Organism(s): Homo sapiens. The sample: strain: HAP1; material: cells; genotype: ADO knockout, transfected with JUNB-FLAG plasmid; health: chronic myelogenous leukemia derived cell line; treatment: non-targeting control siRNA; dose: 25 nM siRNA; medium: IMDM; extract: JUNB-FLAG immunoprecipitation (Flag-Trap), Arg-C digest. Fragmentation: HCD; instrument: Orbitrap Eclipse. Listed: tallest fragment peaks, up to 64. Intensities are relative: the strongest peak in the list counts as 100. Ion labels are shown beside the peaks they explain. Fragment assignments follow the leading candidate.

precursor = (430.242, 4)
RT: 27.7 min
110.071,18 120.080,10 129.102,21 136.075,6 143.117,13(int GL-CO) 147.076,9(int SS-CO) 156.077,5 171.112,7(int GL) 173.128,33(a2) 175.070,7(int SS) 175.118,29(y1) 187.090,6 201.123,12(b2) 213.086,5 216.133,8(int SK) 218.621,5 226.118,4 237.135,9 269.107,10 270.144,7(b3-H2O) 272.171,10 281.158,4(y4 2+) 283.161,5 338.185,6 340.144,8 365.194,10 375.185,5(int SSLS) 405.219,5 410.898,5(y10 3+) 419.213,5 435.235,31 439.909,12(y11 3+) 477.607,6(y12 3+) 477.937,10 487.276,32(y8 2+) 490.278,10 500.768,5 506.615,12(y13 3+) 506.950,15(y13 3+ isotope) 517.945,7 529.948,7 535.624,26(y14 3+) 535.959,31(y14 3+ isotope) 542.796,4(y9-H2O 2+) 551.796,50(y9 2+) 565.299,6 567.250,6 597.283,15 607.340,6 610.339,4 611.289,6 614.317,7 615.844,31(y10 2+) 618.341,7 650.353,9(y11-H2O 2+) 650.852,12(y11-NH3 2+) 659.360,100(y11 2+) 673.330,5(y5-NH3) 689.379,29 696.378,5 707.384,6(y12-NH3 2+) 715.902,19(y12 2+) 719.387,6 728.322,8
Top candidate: ISSLSKEGLIERTER, firm, 99%
Modified residues: none | Elemental formula: C72H128N22O26 | Source protein: Large ribosomal subunit protein mL45 (MRPL45, Q9BRJ2) | Protein's organism: Homo sapiens | Precursor neutral mass: 1716.939 Da | Residues the ladder does not order: G8-E11, R12-E14